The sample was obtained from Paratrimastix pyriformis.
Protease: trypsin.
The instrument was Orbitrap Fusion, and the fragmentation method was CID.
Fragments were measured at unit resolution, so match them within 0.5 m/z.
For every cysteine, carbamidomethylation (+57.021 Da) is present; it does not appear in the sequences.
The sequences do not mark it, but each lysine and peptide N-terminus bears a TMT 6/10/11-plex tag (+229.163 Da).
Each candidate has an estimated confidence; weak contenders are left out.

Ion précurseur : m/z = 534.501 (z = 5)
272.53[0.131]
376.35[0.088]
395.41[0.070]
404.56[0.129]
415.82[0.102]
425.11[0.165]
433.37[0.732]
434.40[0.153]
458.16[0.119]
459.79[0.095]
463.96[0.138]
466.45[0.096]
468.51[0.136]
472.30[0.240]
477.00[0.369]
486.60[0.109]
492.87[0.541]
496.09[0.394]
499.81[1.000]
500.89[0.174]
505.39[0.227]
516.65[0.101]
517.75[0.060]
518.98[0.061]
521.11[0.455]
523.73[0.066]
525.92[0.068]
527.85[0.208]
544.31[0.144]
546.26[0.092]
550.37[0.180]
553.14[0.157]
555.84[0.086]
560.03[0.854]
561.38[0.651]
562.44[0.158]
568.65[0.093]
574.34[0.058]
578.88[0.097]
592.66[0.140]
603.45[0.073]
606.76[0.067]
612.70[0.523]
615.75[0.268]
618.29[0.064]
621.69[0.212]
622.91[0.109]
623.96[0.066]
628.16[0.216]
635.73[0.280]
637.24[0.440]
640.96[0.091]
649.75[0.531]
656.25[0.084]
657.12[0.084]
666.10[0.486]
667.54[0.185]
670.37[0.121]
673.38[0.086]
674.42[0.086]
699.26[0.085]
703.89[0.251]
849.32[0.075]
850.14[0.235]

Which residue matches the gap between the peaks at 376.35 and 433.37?
The difference is 57.02, which corresponds to glycine (G), residue mass 57.02.

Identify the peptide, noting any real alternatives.
LEPTHQVTHVNLVHCLQGK
Conf.: almost certain, 99%

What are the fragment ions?
m/z 376.35: y1 +K
m/z 433.37: y2 +G
m/z 561.38: y3 +Q
m/z 649.75: y9(2+)
m/z 699.26: y10(2+) +V
m/z 472.30: b2 +LE
m/z 670.37: b4 +PT
m/z 468.51: b6(2+) +HQ
m/z 637.24: b9(2+) +VTH
m/z 496.09: b11(3+) +VN
m/z 612.70: b14(3+) +LVH
m/z 666.10: b15(3+) +C
m/z 544.31: y3-NH3
m/z 434.40: y2+i
m/z 562.44: y3+i